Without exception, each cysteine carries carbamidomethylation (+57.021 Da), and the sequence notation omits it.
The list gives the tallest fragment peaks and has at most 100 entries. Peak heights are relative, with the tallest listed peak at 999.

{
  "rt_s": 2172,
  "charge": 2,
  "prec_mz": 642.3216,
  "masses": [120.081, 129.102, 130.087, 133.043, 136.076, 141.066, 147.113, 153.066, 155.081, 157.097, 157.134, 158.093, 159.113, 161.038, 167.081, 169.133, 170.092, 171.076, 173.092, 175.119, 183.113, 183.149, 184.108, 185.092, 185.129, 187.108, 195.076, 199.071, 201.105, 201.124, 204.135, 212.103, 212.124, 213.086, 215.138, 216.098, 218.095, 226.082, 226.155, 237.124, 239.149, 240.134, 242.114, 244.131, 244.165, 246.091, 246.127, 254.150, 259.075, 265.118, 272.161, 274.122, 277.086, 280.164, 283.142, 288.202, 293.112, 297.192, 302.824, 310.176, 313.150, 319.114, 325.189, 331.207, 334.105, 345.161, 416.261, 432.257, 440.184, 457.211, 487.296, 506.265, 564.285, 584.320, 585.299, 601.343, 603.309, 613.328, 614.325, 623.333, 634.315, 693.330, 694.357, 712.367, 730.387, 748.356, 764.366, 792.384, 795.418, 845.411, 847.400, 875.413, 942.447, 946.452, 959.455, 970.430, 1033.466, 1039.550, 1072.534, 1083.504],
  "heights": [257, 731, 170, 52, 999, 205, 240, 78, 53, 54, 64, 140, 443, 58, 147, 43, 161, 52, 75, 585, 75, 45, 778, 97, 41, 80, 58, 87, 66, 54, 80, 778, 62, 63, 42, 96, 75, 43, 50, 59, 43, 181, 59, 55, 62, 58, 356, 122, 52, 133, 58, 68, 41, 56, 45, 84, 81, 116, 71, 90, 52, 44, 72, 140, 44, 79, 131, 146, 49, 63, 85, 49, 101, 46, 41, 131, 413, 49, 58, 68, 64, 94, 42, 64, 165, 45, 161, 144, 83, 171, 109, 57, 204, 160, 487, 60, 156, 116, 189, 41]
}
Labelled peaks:
175.119	y(1) +R
288.202	y(2) +I
416.261	y(4) +GA
487.296	y(5) +A
601.343	y(6) +N
730.387	y(7) +E
845.411	y(8) +D
959.455	y(9) +N
1072.534	y(10) +L
141.066	b(1) +[Delta:H(2)C(2)]-N
212.103	b(2) +A
325.189	b(3) +L
158.093	y(1)-NH3
584.320	y(6)-NH3
712.367	y(7)-H2O
195.076	b(2)-NH3
184.108	a(2)
297.192	a(3)
Proposed sequence: [Delta:H(2)C(2)]-NALNDENAGAIR (fairly high, 85%) / something unlisted (very low, 15%)
Theoretical neutral mass: 1282.6266 Da | Mass error: +1.6 ppm | Bonds covered: 10 of 11 | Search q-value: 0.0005 | Protein's organism: Proteus mirabilis | Neutral mass: 1282.629 Da

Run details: Species listed for the study: Candida albicans and Proteus mirabilis HI4320. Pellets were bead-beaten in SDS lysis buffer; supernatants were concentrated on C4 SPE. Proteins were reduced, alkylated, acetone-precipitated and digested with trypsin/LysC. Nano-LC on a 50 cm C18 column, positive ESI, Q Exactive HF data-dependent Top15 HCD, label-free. Conditions of this sample: strain: HI4320; medium: KBM cell culture medium; treatment: none (unconditioned medium); time: 5 h. The proteins were cleaved with trypsin. The instrument was Q Exactive HF.